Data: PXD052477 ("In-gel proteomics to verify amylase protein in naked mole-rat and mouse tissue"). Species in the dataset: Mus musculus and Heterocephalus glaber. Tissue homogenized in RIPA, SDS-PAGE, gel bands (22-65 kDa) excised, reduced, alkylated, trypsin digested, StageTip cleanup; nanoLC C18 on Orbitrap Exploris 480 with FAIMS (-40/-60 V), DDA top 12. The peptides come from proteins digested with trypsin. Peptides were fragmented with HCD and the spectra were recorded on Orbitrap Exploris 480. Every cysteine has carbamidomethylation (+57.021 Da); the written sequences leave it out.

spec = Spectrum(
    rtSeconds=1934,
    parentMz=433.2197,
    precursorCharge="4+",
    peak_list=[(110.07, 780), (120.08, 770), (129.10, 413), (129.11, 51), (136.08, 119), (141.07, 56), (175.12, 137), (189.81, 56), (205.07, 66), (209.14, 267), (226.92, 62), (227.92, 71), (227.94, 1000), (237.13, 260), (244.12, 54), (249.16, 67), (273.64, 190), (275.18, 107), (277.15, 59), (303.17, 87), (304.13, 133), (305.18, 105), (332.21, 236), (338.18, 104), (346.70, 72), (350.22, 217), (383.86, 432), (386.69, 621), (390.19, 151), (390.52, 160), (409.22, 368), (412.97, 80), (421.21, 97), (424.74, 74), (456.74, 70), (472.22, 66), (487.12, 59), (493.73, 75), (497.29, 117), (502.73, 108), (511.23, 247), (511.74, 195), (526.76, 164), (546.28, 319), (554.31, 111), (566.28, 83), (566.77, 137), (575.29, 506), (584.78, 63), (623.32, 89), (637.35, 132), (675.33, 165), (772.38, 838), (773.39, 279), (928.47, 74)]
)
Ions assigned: immonium H 110.07 | immonium F 120.08 | immonium R 129.11 | immonium Y 136.08 | y1 175.12 | int M(ox)G 205.07 | a2 209.14 | b2 237.13 | y4++ 273.64 | int M(ox)GV 304.13 | b3-H2O 332.21 | y2 338.18 | b3 350.22 | y6++ 386.69 | y3 409.22 | b8-H2O++ 421.21 | b4 497.29 | y4 546.28 | b5 554.31 | b6-H2O 637.35 | y5 675.33 | y6 772.38 | y8 928.47
Peptide candidates:
* HVLFGTM(ox)GVPEHAYR | very high, 99%
Molecular formula: C78H116N22O21S; Calculated monoisotopic mass: 1728.8406 Da; Precursor mass error: +5.2 ppm; Species: Heterocephalus glaber; Measured neutral mass: 1728.850 Da